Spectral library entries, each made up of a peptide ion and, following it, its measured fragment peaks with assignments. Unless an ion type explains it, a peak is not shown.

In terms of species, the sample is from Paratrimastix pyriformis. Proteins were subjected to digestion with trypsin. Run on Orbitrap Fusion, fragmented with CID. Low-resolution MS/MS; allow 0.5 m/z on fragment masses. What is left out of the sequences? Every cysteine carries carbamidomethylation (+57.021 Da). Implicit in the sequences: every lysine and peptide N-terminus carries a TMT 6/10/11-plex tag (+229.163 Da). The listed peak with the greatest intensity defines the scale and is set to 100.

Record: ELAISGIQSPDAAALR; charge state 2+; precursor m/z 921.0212
{331.30, 6} "a1"
{359.28, 27} "b1 or y3"
{472.28, 25} "b2"
{501.27, 74} "y5"
{502.16, 6} "y5 isotope"
{515.38, 5} "a3"
{543.31, 71} "b3"
{656.38, 46} "b4"
{713.33, 17} "y7"
{725.43, 5} "b5-H2O"
{743.41, 24} "b5"
{782.54, 13} "b6-H2O"
{800.47, 47} "y8 or b6"
{885.52, 10} "a7"
{912.15, 33} "precursor-H2O++"
{928.50, 8} "y9"
{1041.74, 42} "y10 or b8"
{1098.69, 31} "y11"
{1128.74, 23} "b9"
{1129.69, 5} "b9 isotope"
{1185.72, 100} "y12"
{1298.85, 36} "y13"
{1322.89, 4} "b11-H2O"
{1340.85, 57} "b11"
{1369.92, 34} "y14"
{1370.98, 5} "y14 isotope"
{1412.01, 6} "b12"
{1482.89, 22} "y15 or b13"
{1553.97, 5} "b14"
{1667.07, 6} "b15"
Certainty: 0.99

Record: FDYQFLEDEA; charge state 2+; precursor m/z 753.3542
{219.22, 3} "y2"
{316.10, 7} "y3-H2O"
{334.14, 14} "y3"
{445.19, 6} "y4-H2O"
{463.14, 17} "y4"
{558.26, 3} "y5-H2O"
{576.23, 14} "y5"
{655.20, 8} "b3"
{656.25, 3} "b3 isotope"
{723.26, 17} "y6"
{724.08, 5} "y6 isotope"
{744.48, 14} "precursor-H2O++"
{783.33, 48} "b4"
{930.47, 58} "b5"
{1043.72, 92} "b6"
{1172.78, 100} "b7"
{1287.72, 17} "b8"
Certainty: 0.99

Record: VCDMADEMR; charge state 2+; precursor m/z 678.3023
{306.24, 53} "y2"
{329.35, 9} "b1"
{417.14, 7} "y3-H2O"
{435.24, 51} "y3"
{471.32, 7} "b2-H2O"
{489.33, 6} "b2"
{604.23, 78} "b3"
{605.32, 5} "b3 isotope"
{669.31, 34} "precursor-H2O++"
{752.30, 69} "y6"
{806.39, 11} "b5"
{921.43, 100} "b6"
{1027.31, 18} "y8"
{1050.48, 62} "b7"
{1051.33, 7} "b7 isotope"
Certainty: 0.99

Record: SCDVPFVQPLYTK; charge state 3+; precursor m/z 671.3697
{376.33, 23} "y1"
{394.87, 9} "b5++"
{425.97, 100} "y5++"
{468.69, 22} "b6++"
{477.37, 57} "y2"
{478.40, 12} "y2 isotope"
{489.98, 19} "y6++"
{517.73, 39} "b7++"
{539.58, 6} "y7++"
{582.13, 23} "b8++"
{592.24, 4} "b3"
{630.22, 10} "b9++"
{640.36, 43} "y3"
{641.53, 16} "y3 isotope"
{687.18, 22} "b10++"
{691.29, 55} "b4"
{692.38, 20} "b4 isotope"
{753.43, 6} "y4"
{754.49, 4} "y4 isotope"
{768.69, 51} "y11++ or b11++"
{819.27, 23} "b12++"
{832.45, 6} "y5-H2O"
{850.49, 68} "y5"
{851.64, 42} "y5 isotope"
{935.46, 24} "b6"
{978.52, 6} "y6"
{1034.53, 15} "b7"
{1035.49, 12} "b7 isotope"
{1162.62, 42} "b8"
Certainty: 0.99

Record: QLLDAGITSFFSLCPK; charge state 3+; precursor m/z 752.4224
{376.29, 43} "y1"
{473.37, 100} "y2"
{474.33, 34} "y2 isotope"
{584.26, 12} "b3"
{629.43, 49} "b10-H2O++"
{633.37, 49} "y3"
{634.32, 13} "y3 isotope"
{712.04, 27} "b11++"
{729.49, 10} "y4-NH3"
{743.82, 32} "y11++"
{770.50, 7} "b5"
{779.16, 9} "y12++"
{812.27, 24} "b13++"
{816.39, 9} "y5-NH3"
{892.37, 34} "b14++"
{940.61, 9} "b7 or b15++"
{980.45, 10} "y6"
Certainty: 0.99